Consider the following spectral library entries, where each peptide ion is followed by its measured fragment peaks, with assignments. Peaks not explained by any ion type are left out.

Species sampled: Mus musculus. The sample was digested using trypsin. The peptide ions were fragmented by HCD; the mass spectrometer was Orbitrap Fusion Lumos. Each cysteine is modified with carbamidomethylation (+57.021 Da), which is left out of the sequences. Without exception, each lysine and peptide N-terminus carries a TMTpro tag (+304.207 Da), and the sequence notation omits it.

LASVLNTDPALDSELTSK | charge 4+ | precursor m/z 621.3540
```
102.055, 8.5% (E immonium)
141.102, 8.8% (internal-PA-CO)
169.097, 19.3% (internal-PA)
199.071, 9.7% (internal-TD-H2O)
216.098, 9.3% (internal-NT)
217.082, 8.3% (internal-TD)
228.135, 13.4% (internal-LN)
229.119, 9.3% (internal-LD)
282.181, 10.5% (internal-PAL)
284.124, 10.2% (internal-DPA)
305.215, 23.5% (whole tag)
397.208, 42.7% (internal-DPAL)
418.298, 19.6% (b1)
451.320, 87.3% (y1)
489.337, 13.8% (b2)
538.352, 87.8% (y2)
558.357, 34.0% (b3-H2O)
576.368, 55.9% (b3)
639.400, 83.3% (y3)
647.444, 14.9% (a4)
657.424, 20.8% (b4-H2O)
675.436, 100.0% (b4)
752.485, 19.8% (y4)
788.521, 51.0% (b5)
902.563, 12.3% (b6)
1118.634, 28.1% (b8)
```
Confidence in the match: 0.99

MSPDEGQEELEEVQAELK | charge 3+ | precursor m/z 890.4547
```
102.055, 9.1% (E immonium)
186.087, 13.4% (internal-GQ)
213.087, 6.3% (internal-PD)
215.139, 7.2% (internal-EL-CO)
241.082, 18.4% (internal-EE-H2O)
243.134, 18.1% (internal-EL)
258.109, 7.9% (internal-QE)
259.093, 29.9% (internal-EE)
300.120, 8.6% (internal-SPD)
305.214, 21.2% (whole tag)
315.130, 9.9% (internal-EGQ)
354.166, 7.7% (internal-EEL-H2O)
372.177, 18.7% (internal-EEL)
436.255, 28.7% (b1)
451.320, 100.0% (y1)
523.287, 55.1% (b2)
564.404, 57.2% (y2)
675.435, 11.6% (y3-H2O)
693.447, 52.8% (y3)
735.366, 44.3% (b4)
764.484, 49.6% (y4)
836.417, 7.3% (a5)
864.410, 62.9% (b5)
875.515, 20.8% (y5-NH3)
892.549, 27.4% (y5)
921.431, 31.6% (b6)
991.610, 8.6% (y6)
1049.491, 53.3% (b7)
1178.532, 16.8% (b8)
1307.573, 45.6% (b9)
1420.658, 13.5% (b10)
```
Confidence in the match: 0.99

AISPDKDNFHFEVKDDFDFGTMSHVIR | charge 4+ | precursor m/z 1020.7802
```
110.071, 21.1% (H immonium)
175.119, 46.5% (y1)
288.203, 9.8% (y2)
305.215, 31.5% (whole tag)
348.257, 16.1% (a1)
376.252, 58.5% (b1)
387.272, 13.8% (y3)
461.342, 8.0% (a2)
489.336, 43.0% (b2)
524.329, 10.6% (y4)
576.368, 32.4% (b3)
611.363, 14.1% (y5)
668.393, 21.3% (b7^2+)
725.416, 13.5% (b8^2+)
742.404, 7.8% (y6)
788.450, 34.9% (b5)
798.949, 14.4% (b9^2+)
799.449, 19.6% (b9^2+ isotope)
843.454, 7.2% (y7)
867.477, 25.9% (b10^2+)
900.473, 26.4% (y8)
924.496, 8.2% (b16^3+)
941.015, 11.9% (b11^2+)
986.500, 8.5% (y14^2+)
1005.532, 13.3% (b12^2+)
1006.036, 17.9% (b12^2+ isotope)
1047.542, 100.0% (y9)
1162.567, 15.7% (y10)
1174.089, 9.4% (y17^2+)
1174.591, 21.0% (y17^2+ isotope)
1424.667, 24.1% (y12)
1539.696, 8.4% (y13)
1540.694, 13.1% (y13 isotope)
```
Confidence in the match: 0.90

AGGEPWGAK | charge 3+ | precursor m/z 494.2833
```
159.092, 14.6% (W immonium)
256.145, 18.2% (internal-PW-CO)
284.139, 12.4% (internal-PW)
305.215, 8.9% (whole tag)
341.161, 4.1% (internal-PWG)
374.720, 3.5% (y4-NH3^2+)
376.252, 9.5% (b1)
431.760, 3.4% (y5^2+)
433.274, 7.9% (b2)
451.320, 40.4% (y1)
490.295, 24.6% (b3)
522.357, 16.1% (y2)
579.379, 59.7% (y3)
591.342, 20.9% (a4)
601.329, 3.7% (b4-H2O)
619.338, 100.0% (b4)
716.389, 5.7% (b5)
765.458, 11.0% (y4)
```
Confidence in the match: 0.90

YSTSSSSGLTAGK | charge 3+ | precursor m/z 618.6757
```
145.097, 8.9% (internal-TA-CO)
173.092, 5.7% (internal-TA)
215.139, 4.1% (internal-LT)
254.150, 6.9% (internal-GLT-H2O)
272.160, 4.5% (internal-GLT)
305.215, 7.4% (whole tag)
440.283, 2.9% (a1)
451.320, 20.5% (y1)
468.278, 12.8% (b1)
508.342, 100.0% (y2)
555.310, 7.9% (b2)
579.379, 46.4% (y3)
638.350, 7.4% (b3-H2O)
656.359, 18.7% (b3)
680.427, 33.0% (y4)
725.380, 10.4% (b4-H2O)
743.391, 18.8% (b4)
812.412, 10.9% (b5-H2O)
830.423, 12.6% (b5)
899.443, 7.0% (b6-H2O)
917.456, 9.6% (b6)
986.476, 5.1% (b7-H2O)
1004.487, 8.3% (b7)
1043.500, 8.1% (b8-H2O)
1061.509, 32.0% (b8)
1174.589, 2.6% (b9)
```
Confidence in the match: 0.99

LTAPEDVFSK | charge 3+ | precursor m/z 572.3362
```
120.081, 37.7% (F immonium)
199.108, 4.3% (internal-PE-CO)
207.113, 5.3% (internal-FS-CO)
227.103, 8.7% (internal-PE)
235.107, 2.0% (internal-FS)
270.145, 3.6% (internal-TAP)
305.215, 8.6% (whole tag)
342.130, 75.4% (internal-PED)
390.304, 3.5% (a1)
413.168, 3.6% (internal-APED)
418.298, 19.3% (b1)
451.320, 45.4% (y1)
501.336, 6.5% (b2-H2O)
519.347, 23.8% (b2)
538.353, 72.8% (y2)
562.390, 9.2% (a3)
590.384, 100.0% (b3)
667.411, 5.2% (y3-H2O)
685.422, 47.6% (y3)
784.489, 4.1% (y4)
816.480, 5.8% (b5)
931.506, 64.7% (b6)
1030.573, 7.4% (b7)
```
Confidence in the match: 0.99